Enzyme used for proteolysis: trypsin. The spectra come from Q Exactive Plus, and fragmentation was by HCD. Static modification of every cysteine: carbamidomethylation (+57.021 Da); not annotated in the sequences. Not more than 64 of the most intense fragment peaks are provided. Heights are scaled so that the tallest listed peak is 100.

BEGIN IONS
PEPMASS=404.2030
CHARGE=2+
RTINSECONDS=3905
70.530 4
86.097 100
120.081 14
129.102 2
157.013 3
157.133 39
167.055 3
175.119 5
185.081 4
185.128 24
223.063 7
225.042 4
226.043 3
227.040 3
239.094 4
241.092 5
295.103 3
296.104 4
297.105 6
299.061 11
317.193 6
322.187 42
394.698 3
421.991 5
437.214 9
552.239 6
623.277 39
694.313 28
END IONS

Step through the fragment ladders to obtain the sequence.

For precursor m/z 404.2030 and charge 2+: neutral mass 806.391 Da.

y series, C-terminal residue first, counted from water plus a proton (19.018):
y1 175.119: +156.101 = R
y2 322.187: +147.068 = F
y3 437.214: +115.027 = D
y4 552.239: +115.025 = D
y5 623.277: +71.038 = A
y6 694.313: +71.036 = A
From the final y ion to the full peptide (MH+): 113.09 = L/I

Assigned peptide LAADDFR, theoretical mass 806.392 Da. These steps cannot tell L from I.

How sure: 0.99
Fragment assignments:
- y_1, 175.119
- y_2, 322.187
- y_3, 437.214
- y_4, 552.239
- y_5, 623.277
- y_6, 694.313
- b_2, 185.128
- a_2, 157.133
- immonium L/I, 86.097
- immonium F, 120.081